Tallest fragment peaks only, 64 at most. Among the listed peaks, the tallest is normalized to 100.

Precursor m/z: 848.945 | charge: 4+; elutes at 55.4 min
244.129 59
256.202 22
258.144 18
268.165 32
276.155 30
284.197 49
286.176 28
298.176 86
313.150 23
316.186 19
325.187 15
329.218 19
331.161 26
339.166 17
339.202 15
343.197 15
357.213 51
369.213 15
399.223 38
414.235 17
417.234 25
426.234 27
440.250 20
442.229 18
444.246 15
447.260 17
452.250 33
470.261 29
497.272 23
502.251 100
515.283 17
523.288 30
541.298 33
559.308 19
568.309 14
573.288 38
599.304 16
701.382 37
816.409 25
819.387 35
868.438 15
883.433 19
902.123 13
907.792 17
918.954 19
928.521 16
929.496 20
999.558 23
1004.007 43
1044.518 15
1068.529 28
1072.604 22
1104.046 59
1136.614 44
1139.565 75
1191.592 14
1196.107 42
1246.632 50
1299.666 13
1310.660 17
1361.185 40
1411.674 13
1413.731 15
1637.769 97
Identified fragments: 276.16 (y2) | 502.25 (y4) | 573.29 (y5) | 701.38 (y6) | 816.41 (y7) | 929.50 (y8) | 1044.52 (y9) | 1191.59 (y10) | 1411.67 (y12) | 1637.77 (y14) | 819.39 (y14++) | 883.43 (y15++) | 918.95 (y16++) | 1004.01 (y18++) | 1068.53 (y19++) | 1104.05 (y20++) | 1139.57 (y21++) | 1196.11 (y22++) | 1246.63 (y23++) | 1310.66 (y24++) | 1361.19 (y25++) | 907.79 (y25+++) | 316.19 (b3) | 417.23 (b4) | 559.31 (b6) | 258.14 (y2-H2O) | 298.18 (b3-H2O) | 399.22 (b4-H2O) | 470.26 (b5-H2O) | 541.30 (b6-H2O) | 244.13 (internal-DK) | 268.17 (internal-LTA-H2O) | 286.18 (internal-LTA) | 313.15 (internal-TQT-H2O) | 325.19 (internal-ITQ-H2O) | 331.16 (internal-TQT) | 343.20 (internal-ITQ) | 357.21 (internal-IDK) | 414.24 (internal-AITQ) | 426.23 (internal-AKPQ(deam)) | 444.25 (internal-ITQT)
Rank 1: TTLTAAITQTLAAEGLAKPQ(deam)GYFDIDKAPEEK
Estimated confidence: 0.95
Modifications: deamidation on Q20; Formula: C151H242N36O52; Monoisotopic mass: 3391.7399 Da; Backbone bonds with an ion: 23 of 31; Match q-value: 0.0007; Neutral mass: 3391.751 Da; Order taken from the database: T1-L3, G15-L16, P19-Q20, G21-Y22, P29-E30, E31-K32

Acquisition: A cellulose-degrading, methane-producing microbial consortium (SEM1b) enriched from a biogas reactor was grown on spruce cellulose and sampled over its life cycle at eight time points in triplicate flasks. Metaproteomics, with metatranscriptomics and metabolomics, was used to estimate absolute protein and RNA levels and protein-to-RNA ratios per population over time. Digestion was done with trypsin. Instrument and fragmentation method: Q Exactive, HCD.